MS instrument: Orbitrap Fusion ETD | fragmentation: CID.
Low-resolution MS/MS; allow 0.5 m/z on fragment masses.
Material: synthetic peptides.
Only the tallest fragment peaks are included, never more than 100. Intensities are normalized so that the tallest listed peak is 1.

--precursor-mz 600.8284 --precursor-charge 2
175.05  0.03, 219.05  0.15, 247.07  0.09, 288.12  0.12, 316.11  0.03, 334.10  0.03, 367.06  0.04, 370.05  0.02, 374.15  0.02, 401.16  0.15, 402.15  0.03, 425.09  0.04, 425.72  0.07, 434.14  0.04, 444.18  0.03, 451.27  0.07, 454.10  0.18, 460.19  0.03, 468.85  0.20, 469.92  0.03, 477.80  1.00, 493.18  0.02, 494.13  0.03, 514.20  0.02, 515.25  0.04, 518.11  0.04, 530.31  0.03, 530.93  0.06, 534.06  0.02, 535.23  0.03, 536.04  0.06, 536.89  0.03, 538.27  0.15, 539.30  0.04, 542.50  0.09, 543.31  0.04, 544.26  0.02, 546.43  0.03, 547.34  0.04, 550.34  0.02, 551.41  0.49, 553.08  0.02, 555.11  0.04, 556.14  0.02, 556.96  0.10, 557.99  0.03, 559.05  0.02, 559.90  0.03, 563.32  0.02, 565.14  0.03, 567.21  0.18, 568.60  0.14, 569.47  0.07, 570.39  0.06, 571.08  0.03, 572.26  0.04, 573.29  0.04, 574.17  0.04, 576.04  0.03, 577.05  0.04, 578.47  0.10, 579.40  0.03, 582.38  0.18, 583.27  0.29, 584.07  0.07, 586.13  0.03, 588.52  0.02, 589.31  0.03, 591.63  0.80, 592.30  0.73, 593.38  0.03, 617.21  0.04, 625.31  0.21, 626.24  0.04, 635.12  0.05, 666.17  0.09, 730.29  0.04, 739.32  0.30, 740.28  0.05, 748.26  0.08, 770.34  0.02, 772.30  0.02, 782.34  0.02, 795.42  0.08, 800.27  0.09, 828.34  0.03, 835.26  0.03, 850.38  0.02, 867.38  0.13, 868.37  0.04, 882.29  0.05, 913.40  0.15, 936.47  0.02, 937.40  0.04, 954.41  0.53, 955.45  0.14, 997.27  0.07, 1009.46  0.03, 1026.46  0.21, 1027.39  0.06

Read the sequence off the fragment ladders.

Taking the precursor at m/z 600.8284 with its charge of 2+, we get a neutral mass of 1199.642 Da.

The y-ion series, read from the C-terminus, with a start of 19.018 (water plus a proton):
y1 175.05: +156.03 = R
y2 288.12: +113.07 = L/I
y3 401.16: +113.04 = L/I
y4 538.27: +137.11 = H
y5 625.31: +87.04 = S
y6 739.32: +114.01 = N
y7 867.38: +128.06 = K/Q
y8 954.41: +87.03 = S
MH+ - last y ion: 246.24 = a gap that could be D + M, or F + V, or M(+15.99) + V

For the b series, read from the N-terminus and start from a proton (1.007):
b2 247.07: +246.06 = a gap that could be D + M, or F + V, or M(+15.99) + V
b3 334.10: +87.03 = S
b ion 800.27: +466.17 = unidentified residues
b ion 913.40: +113.13 = L/I
b ion 1026.46: +113.06 = L/I
From the last b ion to the whole peptide (MH+ - H2O): 156.18 = R

Sequence with mass gaps: [246.06 Da]S(K/Q)NSHLLR. Leu and Ile weigh the same, so both are written L.

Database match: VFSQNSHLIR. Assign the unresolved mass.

VF accounts for the 246.06 gap (calc. 246.137).
Whole peptide: calculated 1199.641 Da, measured 1199.642.

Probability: 0.99
Assignments:
* 477.80 = y8^2+
* 591.63 = prec-H2O^2+
* 954.41 = y8
* 551.41 = y9^2+
* 739.32 = y6
* 625.31 = y5
* 1026.46 = b9
* 468.85 = y8-H2O^2+
* 219.05 = a2
* 401.16 = y3
* 913.40 = b8
* 538.27 = y4
* 955.45 = y8 isotope
* 867.38 = y7
* 288.12 = y2
* 800.27 = b7
* 247.07 = b2
* 1027.39 = b9 isotope
* 740.28 = y6 isotope
* 626.24 = y5 isotope
* 937.40 = y8-NH3
* 868.37 = y7 isotope
* 539.30 = y4 isotope
* 175.05 = y1
* 1009.46 = b9-NH3
* 444.18 = b4-H2O
* 402.15 = y3 isotope
* 316.11 = b3-H2O
* 334.10 = b3
* 936.47 = y8-H2O
* 782.34 = b7-H2O
* 850.38 = y7-NH3